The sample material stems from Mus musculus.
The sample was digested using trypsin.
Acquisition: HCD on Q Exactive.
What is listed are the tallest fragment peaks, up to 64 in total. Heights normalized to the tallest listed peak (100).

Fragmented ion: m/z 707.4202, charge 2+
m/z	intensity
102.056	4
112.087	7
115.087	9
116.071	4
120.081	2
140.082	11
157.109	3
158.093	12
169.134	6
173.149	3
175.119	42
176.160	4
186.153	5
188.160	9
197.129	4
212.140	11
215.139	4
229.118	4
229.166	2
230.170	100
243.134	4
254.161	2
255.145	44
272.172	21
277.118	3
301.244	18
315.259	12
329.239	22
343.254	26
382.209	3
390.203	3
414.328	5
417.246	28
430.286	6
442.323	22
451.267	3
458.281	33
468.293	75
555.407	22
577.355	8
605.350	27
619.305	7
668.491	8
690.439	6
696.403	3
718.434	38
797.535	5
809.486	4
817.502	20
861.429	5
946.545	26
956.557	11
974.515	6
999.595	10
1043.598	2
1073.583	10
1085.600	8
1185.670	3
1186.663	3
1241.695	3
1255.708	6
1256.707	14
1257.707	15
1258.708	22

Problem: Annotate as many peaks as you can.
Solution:
175.119  y1
272.172  y2
468.293  y4
696.403  y6
809.486  y7
956.557  y8
1085.600  y9
329.239  b1
458.281  b2
605.350  b3
718.434  b4
817.502  b5
946.545  b6
1043.598  b7
157.109  y1-H2O
158.093  y1-NH3
254.161  y2-H2O
255.145  y2-NH3
451.267  y4-NH3
301.244  a1
430.286  a2
577.355  a3
690.439  a4
169.134  PV-CO internal
197.129  PV internal
229.118  VE internal
277.118  EF internal
390.203  EFL internal
102.056  imm. E
112.087  imm. R-NH3
120.081  imm. F
230.170  intact tag

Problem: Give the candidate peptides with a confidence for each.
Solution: (tmt)-VEFLVEPVPR - 99%